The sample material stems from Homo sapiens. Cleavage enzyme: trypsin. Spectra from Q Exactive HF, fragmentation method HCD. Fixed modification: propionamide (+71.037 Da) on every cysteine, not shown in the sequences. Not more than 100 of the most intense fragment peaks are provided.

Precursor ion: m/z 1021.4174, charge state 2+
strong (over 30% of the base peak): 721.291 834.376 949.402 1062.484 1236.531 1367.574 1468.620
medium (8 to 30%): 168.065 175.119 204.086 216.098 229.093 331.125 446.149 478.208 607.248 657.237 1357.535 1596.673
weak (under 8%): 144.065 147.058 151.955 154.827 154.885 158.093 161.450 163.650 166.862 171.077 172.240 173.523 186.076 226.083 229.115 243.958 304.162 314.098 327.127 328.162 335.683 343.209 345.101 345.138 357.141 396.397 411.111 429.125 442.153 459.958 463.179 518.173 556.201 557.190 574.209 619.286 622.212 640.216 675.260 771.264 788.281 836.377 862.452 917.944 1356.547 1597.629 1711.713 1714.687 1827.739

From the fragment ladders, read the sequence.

Converting the precursor at m/z 1021.4174 (2+) to neutral mass gives 2040.820 Da.

y series, read from the C-terminus, starting from water plus a proton (19.018):
y1 175.119: +156.101 = R
y2 304.162: +129.043 = E
y3 478.208: +174.046 = C(+71.04)
y4 607.248: +129.040 = E
y5 721.291: +114.043 = N
y6 834.376: +113.085 = L/I
y7 949.402: +115.026 = D
y8 1062.484: +113.082 = L/I
y9 1236.531: +174.047 = C(+71.04)
y10 1367.574: +131.043 = M
y11 1468.620: +101.046 = T
y12 1596.673: +128.053 = Q
y13 1711.713: +115.040 = D
From the final y ion to the whole peptide (MH+): 330.11 = a gap of unknown composition

b ions, from the N-terminus, starting at a proton (1.007):
b2 216.098: +215.091 = a mass that would fit N + T, or Q + S
b3 331.125: +115.027 = D
b4 446.149: +115.024 = D
b5 574.209: +128.060 = Q
b6 675.260: +101.051 = T

So far the sequence reads [215.091]DDQTMCLDLNECER, with masses in place of the unread parts. Leu and Ile weigh the same, so both are written L.

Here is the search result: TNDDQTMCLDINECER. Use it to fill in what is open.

The gap of 215.091 is TN, calculated 215.091.
The whole peptide comes to 2040.819 Da, against 2040.820 measured.

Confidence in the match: 99%
Annotated peaks: y_1 175.119, y_2 304.162, y_3 478.208, y_4 607.248, y_5 721.291, y_6 834.376, y_7 949.402, y_8 1062.484, y_9 1236.531, y_10 1367.574, y_11 1468.620, y_12 1596.673, y_13 1711.713, b_2 216.098, b_3 331.125, b_4 446.149, b_5 574.209, b_6 675.260, y_1-NH3 158.093, b_3-NH3 314.098, b_4-NH3 429.125, b_5-H2O 556.201, b_5-NH3 557.190, b_7-H2O 788.281, int. DQT-H2O 327.127, int. NDD 345.101, int. DQT 345.138